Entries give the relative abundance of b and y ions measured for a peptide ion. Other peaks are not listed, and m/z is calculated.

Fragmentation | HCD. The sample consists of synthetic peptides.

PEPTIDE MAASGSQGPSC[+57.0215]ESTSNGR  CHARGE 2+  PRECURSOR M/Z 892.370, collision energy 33
#1 175.119=228 <y(1)>
#2 203.085=390 <b(2)>
#3 621.295=353 <y(6)>
#4 1094.453=859 <y(10)>
#5 1151.475=999 <y(11)>

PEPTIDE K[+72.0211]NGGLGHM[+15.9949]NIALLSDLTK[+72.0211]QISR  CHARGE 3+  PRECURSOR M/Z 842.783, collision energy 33
#1 175.119=195 <y(1)>
#2 262.151=201 <y(2)>
#3 315.166=118 <b(2)>
#4 372.188=44 <b(3)>
#5 375.235=118 <y(3)>
#6 402.732=19 <y(6)^2+>
#7 429.209=23 <b(4)>
#8 442.208=29 <b(8)^2+>
#9 499.230=266 <b(9)^2+>
#10 503.294=177 <y(4)>
#11 555.772=207 <b(10)^2+>
#12 591.290=243 <b(11)^2+>
#13 599.315=20 <b(6)>
#14 647.832=71 <b(12)^2+>
#15 703.410=270 <y(5)>
#16 704.374=31 <b(13)^2+>
#17 736.374=71 <b(7)>
#18 804.457=469 <y(6)>
#19 883.409=38 <b(8)>
#20 917.541=349 <y(7)>
#21 997.452=82 <b(9)>
#22 1032.568=367 <y(8)>
#23 1106.591=32 <y(20)^2+>
#24 1110.536=93 <b(10)>
#25 1119.600=999 <y(9)>
#26 1181.573=200 <b(11)>
#27 1232.684=464 <y(10)>
#28 1294.657=128 <b(12)>
#29 1345.769=270 <y(11)>
#30 1407.741=41 <b(13)>
#31 1416.806=215 <y(12)>
#32 1609.800=30 <b(15)>

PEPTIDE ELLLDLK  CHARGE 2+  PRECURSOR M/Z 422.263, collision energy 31
#1 147.113=208 <y(1)>
#2 243.134=785 <b(2)>
#3 244.658=4 <y(4)^2+>
#4 260.197=6 <y(2)>
#5 301.200=18 <y(5)^2+>
#6 356.218=229 <b(3)>
#7 375.224=418 <y(3)>
#8 469.302=33 <b(4)>
#9 488.308=323 <y(4)>
#10 584.329=29 <b(5)>
#11 601.392=999 <y(5)>

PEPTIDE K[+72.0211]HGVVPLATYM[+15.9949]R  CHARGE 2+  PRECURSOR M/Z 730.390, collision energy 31
#1 175.119=237 <y(1)>
#2 322.154=33 <y(2)>
#3 338.182=999 <b(2)>
#4 395.204=244 <b(3)>
#5 434.223=16 <y(7)^2+>
#6 485.218=45 <y(3)>
#7 488.285=14 <b(9)^2+>
#8 494.272=353 <b(4)>
#9 533.292=7 <y(9)^2+>
#10 593.341=366 <b(5)>
#11 630.332=183 <y(11)^2+>
#12 643.334=4 <b(11)^2+>
#13 657.302=36 <y(5)>
#14 770.387=35 <y(6)>
#15 867.439=426 <y(7)>
#16 874.515=20 <b(8)>
#17 966.508=148 <y(8)>
#18 975.562=15 <b(9)>
#19 1065.576=49 <y(9)>
#20 1122.598=207 <y(10)>
#21 1138.625=8 <b(10)>

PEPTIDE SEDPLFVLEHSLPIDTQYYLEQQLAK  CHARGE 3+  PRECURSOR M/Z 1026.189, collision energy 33
#1 147.113=218 <y(1)>
#2 217.082=536 <b(2)>
#3 218.150=311 <y(2)>
#4 331.234=240 <y(3)>
#5 332.109=496 <b(3)>
#6 429.162=227 <b(4)>
#7 459.293=274 <y(4)>
#8 496.774=21 <y(8)^2+>
#9 542.246=154 <b(5)>
#10 587.351=392 <y(5)>
#11 627.804=25 <b(11)^2+>
#12 684.346=32 <b(12)^2+>
#13 689.314=243 <b(6)>
#14 716.394=651 <y(6)>
#15 732.872=39 <b(13)^2+>
#16 788.383=232 <b(7)>
#17 829.478=801 <y(7)>
#18 846.928=27 <b(15)^2+>
#19 855.441=102 <y(14)^2+>
#20 901.467=88 <b(8)>
#21 992.541=999 <y(8)>
#22 1024.028=60 <y(17)^2+>
#23 1030.509=70 <b(9)>
#24 1155.604=836 <y(9)>
#25 1167.568=220 <b(10)>
#26 1194.626=44 <y(20)^2+>
#27 1254.600=275 <b(11)>
#28 1268.160=35 <y(21)^2+>
#29 1283.663=175 <y(10)>
#30 1309.637=37 <b(22)^2+>
#31 1367.684=458 <b(12)>
#32 1373.229=53 <y(23)^2+>
#33 1384.711=213 <y(11)>
#34 1465.727=43 <b(25)^2+>
#35 1499.738=283 <y(12)>
#36 1577.821=78 <b(14)>
#37 1612.822=51 <y(13)>
#38 1692.848=123 <b(15)>
#39 1709.875=276 <y(14)>
#40 1793.896=29 <b(16)>
#41 1822.958=37 <y(15)>
#42 1909.991=41 <y(16)>

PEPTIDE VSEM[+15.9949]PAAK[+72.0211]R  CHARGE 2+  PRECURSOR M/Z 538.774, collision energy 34
#1 175.119=56 <y(1)>
#2 187.108=55 <b(2)>
#3 307.685=128 <y(5)^2+>
#4 316.150=71 <b(3)>
#5 375.235=30 <y(2)>
#6 381.202=68 <y(6)^2+>
#7 446.272=68 <y(3)>
#8 463.186=35 <b(4)>
#9 517.309=56 <y(4)>
#10 614.362=999 <y(5)>
#11 761.397=99 <y(6)>
#12 890.440=46 <y(7)>
#13 977.472=67 <y(8)>